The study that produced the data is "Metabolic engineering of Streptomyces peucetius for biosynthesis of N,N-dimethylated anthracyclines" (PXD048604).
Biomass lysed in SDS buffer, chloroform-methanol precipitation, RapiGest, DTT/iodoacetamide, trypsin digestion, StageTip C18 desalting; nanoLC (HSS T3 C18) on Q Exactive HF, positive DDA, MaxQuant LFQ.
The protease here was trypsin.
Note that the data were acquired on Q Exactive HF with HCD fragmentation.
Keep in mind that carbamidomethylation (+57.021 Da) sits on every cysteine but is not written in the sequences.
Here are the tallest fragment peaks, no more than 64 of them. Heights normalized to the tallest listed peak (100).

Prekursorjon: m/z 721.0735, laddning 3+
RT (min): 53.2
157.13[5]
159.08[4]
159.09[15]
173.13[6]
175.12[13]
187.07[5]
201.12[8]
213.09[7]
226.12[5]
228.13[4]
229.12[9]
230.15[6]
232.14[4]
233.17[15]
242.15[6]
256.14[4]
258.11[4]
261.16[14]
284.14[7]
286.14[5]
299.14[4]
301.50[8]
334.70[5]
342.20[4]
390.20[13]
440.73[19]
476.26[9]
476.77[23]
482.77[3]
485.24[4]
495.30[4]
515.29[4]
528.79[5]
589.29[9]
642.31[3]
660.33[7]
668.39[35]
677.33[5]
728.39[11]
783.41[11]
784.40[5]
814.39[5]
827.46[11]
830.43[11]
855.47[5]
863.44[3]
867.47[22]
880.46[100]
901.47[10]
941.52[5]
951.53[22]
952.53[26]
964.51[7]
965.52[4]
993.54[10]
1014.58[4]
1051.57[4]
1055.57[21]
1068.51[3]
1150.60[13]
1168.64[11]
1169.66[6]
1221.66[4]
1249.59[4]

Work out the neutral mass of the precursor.
The value is 2160.199 Da, the product of (m/z − 1.00728) and 3.

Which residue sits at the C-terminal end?
R (arginine).

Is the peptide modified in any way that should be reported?
None.

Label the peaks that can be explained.
- 175.12: y1
- 668.39: y6
- 334.70: y6 2+
- 783.41: y7
- 880.46: y8
- 440.73: y8 2+
- 993.54: y9
- 1221.66: y11
- 230.15: b2
- 728.39: b8
- 827.46: b9
- 1055.57: b11
- 1168.64: b12
- 863.44: y8-NH3
- 901.47: y18-NH3 2+
- 159.08: internal TG
- 187.07: internal GE
- 201.12: internal LD-CO
- 213.09: internal PD
- 228.13: internal GAV
- 229.12: internal LD
- 242.15: internal LAG
- 258.11: internal AGE
- 342.20: internal LDL

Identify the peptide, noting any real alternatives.
1. TKLAGEGAVLDLLPDTGHVVR - near certain

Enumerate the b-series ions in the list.
b2, b8, b9, b11 and b12.